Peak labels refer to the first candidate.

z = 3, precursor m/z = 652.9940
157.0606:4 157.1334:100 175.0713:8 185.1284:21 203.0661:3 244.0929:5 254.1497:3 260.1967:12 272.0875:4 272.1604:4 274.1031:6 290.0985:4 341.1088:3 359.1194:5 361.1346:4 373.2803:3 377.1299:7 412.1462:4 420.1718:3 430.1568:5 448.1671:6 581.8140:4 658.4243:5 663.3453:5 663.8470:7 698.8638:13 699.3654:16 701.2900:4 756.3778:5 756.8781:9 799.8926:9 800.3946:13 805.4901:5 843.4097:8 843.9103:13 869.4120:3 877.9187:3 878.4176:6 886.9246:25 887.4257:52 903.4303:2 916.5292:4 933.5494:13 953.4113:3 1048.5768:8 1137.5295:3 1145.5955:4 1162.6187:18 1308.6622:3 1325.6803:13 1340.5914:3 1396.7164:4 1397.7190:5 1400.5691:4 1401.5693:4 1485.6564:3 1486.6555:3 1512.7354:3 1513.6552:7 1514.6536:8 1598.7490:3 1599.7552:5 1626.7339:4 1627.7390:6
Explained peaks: 157.0606 int SS-H2O, 157.1334 a2, 175.0713 int SS, 185.1284 b2, 203.0661 int SD, 244.0929 int DQ, 254.1497 b3-H2O, 260.1967 y2, 272.0875 int SSD-H2O, 272.1604 b3, 274.1031 int SDA, 290.0985 int SSD, 361.1346 int SSDA, 373.2803 y3, 377.1299 int SSSD, 581.8140 y9 2+, 658.4243 y5, 663.3453 y10 2+, 663.8470 y10 2+ 13C, 698.8638 y11 2+, 699.3654 y11 2+ 13C, 756.3778 y12 2+, 756.8781 y12 2+ 13C, 799.8926 y13 2+, 800.3946 y13 2+ 13C, 805.4901 y6, 843.4097 y14 2+, 843.9103 y14 2+ 13C, 877.9187 y15-H2O 2+, 878.4176 y15-NH3 2+, 886.9246 y15 2+, 887.4257 y15 2+ 13C, 916.5292 y7-NH3, 933.5494 y7, 1048.5768 y8, 1145.5955 y9-NH3, 1162.6187 y9, 1308.6622 y10-NH3, 1325.6803 y10, 1396.7164 y11, 1397.7190 y11 13C
Peptide candidates:
1. AISSSDAYNDQFRELIK, 0.99
Mods: none | Theoretical neutral mass: 1955.9589 Da | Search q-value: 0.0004 | Observed mass: 1955.960 Da | Residues the ladder does not order: A1-I2, R13-E14, I16-K17

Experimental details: Cleaved with trypsin. Instrument and fragmentation method: Orbitrap Fusion, HCD.